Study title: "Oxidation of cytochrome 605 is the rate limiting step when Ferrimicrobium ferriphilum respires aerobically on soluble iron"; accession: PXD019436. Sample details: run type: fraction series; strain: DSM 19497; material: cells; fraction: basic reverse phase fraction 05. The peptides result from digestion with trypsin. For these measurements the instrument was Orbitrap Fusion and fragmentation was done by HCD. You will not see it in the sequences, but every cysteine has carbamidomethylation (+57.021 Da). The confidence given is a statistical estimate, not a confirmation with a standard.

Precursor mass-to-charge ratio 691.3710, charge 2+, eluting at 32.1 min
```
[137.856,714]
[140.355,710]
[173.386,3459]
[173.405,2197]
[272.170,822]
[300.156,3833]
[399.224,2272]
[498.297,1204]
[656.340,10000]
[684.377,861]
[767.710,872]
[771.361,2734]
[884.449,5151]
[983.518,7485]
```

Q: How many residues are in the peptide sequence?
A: Number of residues: 13.

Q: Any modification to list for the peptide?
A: No reportable modification.

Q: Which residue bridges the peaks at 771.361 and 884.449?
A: Taking the difference yields 113.088, in agreement with leucine or isoleucine (L/I), residue mass 113.084.

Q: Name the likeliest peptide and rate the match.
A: ADLVVIDPSAEPR
Certainty: 99%

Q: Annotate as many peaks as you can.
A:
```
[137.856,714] unknown
[140.355,710] unknown
[173.386,3459] unknown
[173.405,2197] unknown
[272.170,822] y2
[300.156,3833] b3
[399.224,2272] b4
[498.297,1204] b5
[656.340,10000] y6
[684.377,861] unknown
[767.710,872] unknown
[771.361,2734] y7
[884.449,5151] y8
[983.518,7485] y9
```

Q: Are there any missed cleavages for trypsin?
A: No, none.

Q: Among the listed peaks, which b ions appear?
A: b3, b4 and b5.

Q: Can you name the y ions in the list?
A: y2, y6, y7, y8 and y9.

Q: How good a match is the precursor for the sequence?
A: Error +1.8 ppm vs. calculated m/z 691.3697.